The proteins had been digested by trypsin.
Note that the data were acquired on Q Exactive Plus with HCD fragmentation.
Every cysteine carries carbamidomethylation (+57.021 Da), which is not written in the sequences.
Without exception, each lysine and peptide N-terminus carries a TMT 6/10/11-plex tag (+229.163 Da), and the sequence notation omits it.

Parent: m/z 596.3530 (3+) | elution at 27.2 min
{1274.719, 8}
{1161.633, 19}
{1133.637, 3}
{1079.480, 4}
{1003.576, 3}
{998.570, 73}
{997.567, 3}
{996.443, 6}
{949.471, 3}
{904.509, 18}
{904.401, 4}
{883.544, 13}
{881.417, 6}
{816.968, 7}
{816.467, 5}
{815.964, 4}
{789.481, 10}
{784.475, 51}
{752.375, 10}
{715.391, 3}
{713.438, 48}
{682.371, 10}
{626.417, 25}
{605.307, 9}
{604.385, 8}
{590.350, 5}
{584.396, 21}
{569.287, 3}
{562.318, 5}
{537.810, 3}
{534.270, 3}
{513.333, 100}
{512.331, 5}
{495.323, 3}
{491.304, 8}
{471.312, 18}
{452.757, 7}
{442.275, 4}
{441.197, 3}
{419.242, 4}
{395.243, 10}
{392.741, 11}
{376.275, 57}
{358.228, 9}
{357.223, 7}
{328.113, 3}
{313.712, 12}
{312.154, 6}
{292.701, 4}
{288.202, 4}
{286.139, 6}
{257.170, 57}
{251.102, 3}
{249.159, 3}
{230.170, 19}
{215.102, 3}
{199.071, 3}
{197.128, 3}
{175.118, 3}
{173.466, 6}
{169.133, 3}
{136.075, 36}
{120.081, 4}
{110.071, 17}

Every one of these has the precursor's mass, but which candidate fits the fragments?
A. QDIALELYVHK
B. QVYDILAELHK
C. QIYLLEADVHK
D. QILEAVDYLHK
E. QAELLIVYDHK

D, which is QILEAVDYLHK. Series b and y, matched ions: 5 for A, 8 for B, 6 for C, 20 for D and 7 for E.

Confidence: 99%
Assignments: 376.275 [y1] | 513.333 [y2] | 257.170 [y2++] | 626.417 [y3] | 313.712 [y3++] | 789.481 [y4] | 395.243 [y4++] | 904.509 [y5] | 452.757 [y5++] | 1003.576 [y6] | 537.810 [y7++] | 358.228 [b1] | 471.312 [b2] | 584.396 [b3] | 713.438 [b4] | 784.475 [b5] | 883.544 [b6] | 998.570 [b7] | 1161.633 [b8] | 1274.719 [b9] | 495.323 [y2-H2O] | 1133.637 [a8] | 590.350 [p-H2O+++] | 215.102 [VD internal] | 286.139 [AVD internal] | 110.071 [imm(H)] | 136.075 [imm(Y)] | 230.170 [tag ion]